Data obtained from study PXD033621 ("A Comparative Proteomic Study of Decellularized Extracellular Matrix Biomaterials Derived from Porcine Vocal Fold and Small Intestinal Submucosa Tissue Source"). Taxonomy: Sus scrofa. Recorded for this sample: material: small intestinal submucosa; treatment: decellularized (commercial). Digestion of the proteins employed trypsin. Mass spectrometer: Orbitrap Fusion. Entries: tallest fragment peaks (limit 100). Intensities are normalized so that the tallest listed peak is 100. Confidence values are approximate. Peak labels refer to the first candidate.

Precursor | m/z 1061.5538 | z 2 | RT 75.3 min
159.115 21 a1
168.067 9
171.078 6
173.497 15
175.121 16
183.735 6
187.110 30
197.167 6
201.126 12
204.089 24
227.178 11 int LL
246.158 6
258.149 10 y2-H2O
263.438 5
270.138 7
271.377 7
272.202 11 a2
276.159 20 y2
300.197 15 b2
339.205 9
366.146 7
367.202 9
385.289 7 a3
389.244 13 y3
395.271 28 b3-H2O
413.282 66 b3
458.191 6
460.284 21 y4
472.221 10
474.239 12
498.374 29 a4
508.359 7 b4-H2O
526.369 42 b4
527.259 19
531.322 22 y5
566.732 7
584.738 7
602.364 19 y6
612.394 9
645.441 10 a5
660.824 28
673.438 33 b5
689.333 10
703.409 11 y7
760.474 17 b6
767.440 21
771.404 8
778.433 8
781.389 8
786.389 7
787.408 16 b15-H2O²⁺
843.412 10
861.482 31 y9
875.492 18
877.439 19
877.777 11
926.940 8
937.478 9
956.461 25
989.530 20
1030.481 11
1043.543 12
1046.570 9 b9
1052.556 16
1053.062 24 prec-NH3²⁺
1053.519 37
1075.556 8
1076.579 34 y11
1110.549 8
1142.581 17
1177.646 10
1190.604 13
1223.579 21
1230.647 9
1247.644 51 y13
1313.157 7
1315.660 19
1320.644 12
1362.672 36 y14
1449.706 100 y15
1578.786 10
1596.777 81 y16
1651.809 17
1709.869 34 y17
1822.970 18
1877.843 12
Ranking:
1. K(+58.01)LLLFSDGNSQGTTAAAIEK | 0.70